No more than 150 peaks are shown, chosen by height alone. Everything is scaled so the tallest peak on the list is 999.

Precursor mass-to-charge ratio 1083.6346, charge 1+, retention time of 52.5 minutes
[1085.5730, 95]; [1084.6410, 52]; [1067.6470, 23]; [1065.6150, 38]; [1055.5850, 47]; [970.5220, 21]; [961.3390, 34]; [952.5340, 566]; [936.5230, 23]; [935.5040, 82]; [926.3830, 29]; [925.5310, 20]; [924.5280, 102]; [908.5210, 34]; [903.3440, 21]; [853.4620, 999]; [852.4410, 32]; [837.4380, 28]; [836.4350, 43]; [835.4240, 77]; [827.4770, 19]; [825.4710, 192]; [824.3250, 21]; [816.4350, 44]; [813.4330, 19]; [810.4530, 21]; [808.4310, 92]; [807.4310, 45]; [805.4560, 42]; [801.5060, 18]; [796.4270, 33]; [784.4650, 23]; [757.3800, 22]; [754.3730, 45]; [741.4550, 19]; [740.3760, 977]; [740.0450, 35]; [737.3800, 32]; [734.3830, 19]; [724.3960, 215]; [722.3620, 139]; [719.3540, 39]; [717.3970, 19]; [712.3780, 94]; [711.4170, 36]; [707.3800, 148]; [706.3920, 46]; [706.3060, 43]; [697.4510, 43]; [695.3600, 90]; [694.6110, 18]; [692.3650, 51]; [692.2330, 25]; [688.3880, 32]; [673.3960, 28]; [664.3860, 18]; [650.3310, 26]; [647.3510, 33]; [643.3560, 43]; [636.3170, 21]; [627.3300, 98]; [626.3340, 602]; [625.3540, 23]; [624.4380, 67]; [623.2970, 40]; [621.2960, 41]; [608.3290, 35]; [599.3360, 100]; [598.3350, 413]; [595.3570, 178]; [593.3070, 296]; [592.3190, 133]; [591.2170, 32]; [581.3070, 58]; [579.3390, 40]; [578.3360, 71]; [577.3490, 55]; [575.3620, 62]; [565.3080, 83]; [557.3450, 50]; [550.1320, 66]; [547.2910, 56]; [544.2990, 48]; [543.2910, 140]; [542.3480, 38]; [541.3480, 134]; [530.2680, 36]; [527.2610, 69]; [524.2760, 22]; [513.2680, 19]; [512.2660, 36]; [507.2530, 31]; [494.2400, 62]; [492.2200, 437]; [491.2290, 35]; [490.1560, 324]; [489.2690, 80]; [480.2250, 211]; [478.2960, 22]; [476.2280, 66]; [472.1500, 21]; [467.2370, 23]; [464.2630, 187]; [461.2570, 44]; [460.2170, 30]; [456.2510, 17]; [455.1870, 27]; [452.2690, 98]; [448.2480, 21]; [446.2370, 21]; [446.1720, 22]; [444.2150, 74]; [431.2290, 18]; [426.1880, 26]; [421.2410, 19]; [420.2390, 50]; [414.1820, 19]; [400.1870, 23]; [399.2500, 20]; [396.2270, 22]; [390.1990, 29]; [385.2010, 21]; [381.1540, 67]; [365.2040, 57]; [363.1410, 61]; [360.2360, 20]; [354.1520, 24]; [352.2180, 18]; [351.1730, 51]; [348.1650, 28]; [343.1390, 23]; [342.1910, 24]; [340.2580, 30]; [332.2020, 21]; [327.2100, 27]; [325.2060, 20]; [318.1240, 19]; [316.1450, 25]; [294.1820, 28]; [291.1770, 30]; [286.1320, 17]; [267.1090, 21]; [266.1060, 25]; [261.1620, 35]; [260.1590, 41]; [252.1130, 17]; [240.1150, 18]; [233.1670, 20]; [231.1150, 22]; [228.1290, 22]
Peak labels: a2 233.1670, int. HN 252.1130, int. EH 267.1090, b3 360.2360, int. EHN-H2O 363.1410, int. EHN 381.1540, int. HNLV 464.2630, int. VEHN 480.2250, b4 489.2690, int. EHNL 494.2400, y5-NH3 578.3360, y5-NH3 isotope 579.3390, y5 595.3570, a5 598.3350, a5 isotope 599.3360, b5-H2O 608.3290, b5 626.3340, b5 isotope 627.3300, y6-H2O 706.3920, y6-NH3 707.3800, a6 712.3780, b6-H2O 722.3620, y6 724.3960, b6 740.3760, y7-H2O 805.4560, a7 825.4710, b7-H2O 835.4240, b7-H2O isotope 836.4350, b7-H2O 2nd isotope 837.4380, b7 853.4620, a8 924.5280, a8 isotope 925.5310, b8-NH3 935.5040, b8-NH3 isotope 936.5230, b8 952.5340, precursor-H2O 1065.6150
Call: FLVEHNLVL - 99%
PTMs: none
Precursor mass error: +13.7 ppm
Share of listed intensity explained: 54%
Bonds covered: 6 of 8
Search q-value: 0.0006
Species: Homo sapiens
Order not fixed by the main ion series: F1-V3

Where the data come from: The sample is from Homo sapiens. Enzyme field: none; sample not digested. Spectra from timsTOF SCP.